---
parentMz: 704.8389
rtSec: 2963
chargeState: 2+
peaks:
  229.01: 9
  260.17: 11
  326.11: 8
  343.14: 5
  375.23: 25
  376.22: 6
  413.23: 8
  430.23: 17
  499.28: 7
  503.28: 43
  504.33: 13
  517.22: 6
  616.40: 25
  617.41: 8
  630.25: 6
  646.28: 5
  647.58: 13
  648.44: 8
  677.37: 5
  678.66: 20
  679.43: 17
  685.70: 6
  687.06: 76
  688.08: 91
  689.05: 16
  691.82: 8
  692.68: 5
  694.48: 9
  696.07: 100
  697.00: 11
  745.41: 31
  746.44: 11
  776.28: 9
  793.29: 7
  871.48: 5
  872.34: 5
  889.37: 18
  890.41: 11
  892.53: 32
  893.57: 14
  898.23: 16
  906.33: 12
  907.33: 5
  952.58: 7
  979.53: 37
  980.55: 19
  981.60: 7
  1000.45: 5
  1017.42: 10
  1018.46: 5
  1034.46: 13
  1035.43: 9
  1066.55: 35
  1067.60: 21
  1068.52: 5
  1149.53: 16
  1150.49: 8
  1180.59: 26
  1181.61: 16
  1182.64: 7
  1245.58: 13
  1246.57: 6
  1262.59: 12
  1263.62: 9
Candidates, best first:
#1 NNNSSFEIQDLK (very high)
PTMs: none
Elemental formula: C59H93N17O23
Theoretical neutral mass: 1407.6630 Da
Explained intensity: 67%
Measured neutral mass: 1407.663 Da
Annotated peaks: 696.07 precursor-H2O++, 503.28 y4, 979.53 y8, 1066.55 y9, 892.53 y7, 745.41 y6, 1180.59 y10, 616.40 y5, 375.23 y3, 1067.60 y9 13C, 980.55 y8 13C, 889.37 b8-NH3, 430.23 b4, 1181.61 y10 13C, 1149.53 b10, 893.57 y7 13C, 504.33 y4 13C, 1034.46 b9, 1245.58 b11-NH3, 1262.59 b11, 906.33 b8, 260.17 y2, 746.44 y6 13C, 890.41 b8-NH3 13C, 1017.42 b9-NH3, 1263.62 b11 13C, 776.28 b7-NH3, 1035.43 b9 13C, 229.01 b2, 326.11 b3-NH3, 617.41 y5 13C, 1150.49 b10 13C, 413.23 b4-NH3, 499.28 b5-H2O, 793.29 b7, 1246.57 b11-NH3 13C, 517.22 b5, 376.22 y3 13C, 1018.46 b9-NH3 13C, 646.28 b6-H2O, 907.33 b8 13C, 343.14 b3

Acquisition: The study covers Streptococcus agalactiae FSL S3-026 and Streptococcus dysgalactiae subsp. equisimilis SK1249. The digesting enzyme was trypsin. Fragment m/z values are accurate only to about 0.5.